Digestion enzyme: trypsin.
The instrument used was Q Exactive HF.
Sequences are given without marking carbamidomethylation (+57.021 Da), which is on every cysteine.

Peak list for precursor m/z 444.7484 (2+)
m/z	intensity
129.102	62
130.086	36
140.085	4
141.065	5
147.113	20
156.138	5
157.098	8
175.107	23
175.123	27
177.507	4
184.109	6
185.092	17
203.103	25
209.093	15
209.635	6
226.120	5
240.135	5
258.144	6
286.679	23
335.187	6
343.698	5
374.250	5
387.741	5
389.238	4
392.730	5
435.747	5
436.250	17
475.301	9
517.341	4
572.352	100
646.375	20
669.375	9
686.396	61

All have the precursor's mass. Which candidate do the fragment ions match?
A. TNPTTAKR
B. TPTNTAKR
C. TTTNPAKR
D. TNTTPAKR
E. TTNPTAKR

TTNPTAKR, option E. Ion matches (b and y): 2 for A, 2 for B, 4 for C, 3 for D and 7 for E.

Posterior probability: 99%
Peaks accounted for: 175.107 (a2), 185.092 (b2-18), 203.103 (b2), 286.679 (y5^2), 335.187 (y6-17^2), 343.698 (y6^2), 374.250 (y3), 435.747 (parent-18^2), 475.301 (y4), 572.352 (y5), 669.375 (y6-17), 686.396 (y6)